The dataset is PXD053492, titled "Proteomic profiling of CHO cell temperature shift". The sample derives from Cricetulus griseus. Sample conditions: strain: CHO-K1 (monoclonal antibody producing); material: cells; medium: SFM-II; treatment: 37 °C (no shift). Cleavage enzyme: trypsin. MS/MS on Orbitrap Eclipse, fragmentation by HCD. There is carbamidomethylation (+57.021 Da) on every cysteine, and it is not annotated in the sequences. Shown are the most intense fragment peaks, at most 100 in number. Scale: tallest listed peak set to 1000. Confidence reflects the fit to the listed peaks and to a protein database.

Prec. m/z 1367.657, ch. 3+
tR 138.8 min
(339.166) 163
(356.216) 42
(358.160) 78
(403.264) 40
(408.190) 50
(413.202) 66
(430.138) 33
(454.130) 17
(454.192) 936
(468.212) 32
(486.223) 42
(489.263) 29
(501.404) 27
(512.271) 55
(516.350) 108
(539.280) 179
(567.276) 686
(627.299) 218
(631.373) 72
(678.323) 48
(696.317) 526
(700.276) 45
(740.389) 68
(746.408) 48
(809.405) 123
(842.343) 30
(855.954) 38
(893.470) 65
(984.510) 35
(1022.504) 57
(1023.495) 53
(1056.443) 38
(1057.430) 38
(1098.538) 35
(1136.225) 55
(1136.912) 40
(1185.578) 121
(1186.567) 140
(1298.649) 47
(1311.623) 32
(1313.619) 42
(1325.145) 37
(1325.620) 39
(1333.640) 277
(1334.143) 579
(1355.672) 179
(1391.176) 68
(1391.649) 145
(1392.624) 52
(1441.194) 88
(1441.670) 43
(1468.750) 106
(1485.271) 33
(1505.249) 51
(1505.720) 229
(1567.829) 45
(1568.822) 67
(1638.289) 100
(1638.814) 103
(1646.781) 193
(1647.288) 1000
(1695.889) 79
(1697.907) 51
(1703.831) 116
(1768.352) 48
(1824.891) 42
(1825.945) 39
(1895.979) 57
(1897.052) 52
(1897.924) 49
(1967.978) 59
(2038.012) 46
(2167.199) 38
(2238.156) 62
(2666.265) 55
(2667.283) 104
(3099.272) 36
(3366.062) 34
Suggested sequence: (pyro)-QVQDLELPSVEVDPCGDAQAAAEGAVLGLYEFDDLKQK - firm
Modifications: cyclisation to pyroglutamate on the N-terminus
Formula: C179H278N44O64S
Calculated monoisotopic mass: 4099.9572 Da
Intensity explained: 63%
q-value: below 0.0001
Fragment assignments: y3 at 403.26, y4 at 516.35, y5 at 631.37, y6 at 746.41, y7 at 893.47, y8 at 1022.50, y9 at 1185.58, y10 at 1298.65, y11 at 1355.67, y12 at 1468.75, y13 at 1567.83, y15 at 1695.89, y17 at 1895.98, y19 at 2038.01, y25 at 2666.27, y25++ at 1333.64, y26++ at 1391.18, y31++ at 1646.78, b3 at 339.17, b4 at 454.19, b5 at 567.28, b6 at 696.32, b7 at 809.41, y25-NH3++ at 1325.15, y31-NH3++ at 1638.29, a5 at 539.28, int LEL at 356.22, int DLE at 358.16, int PSVE at 413.20, int DPCG at 430.14, int PSVEV at 512.27, int PSVEVD at 627.30, y25++ M+1 at 1334.14, y13 M+1 at 1568.82, y25 M+1 at 2667.28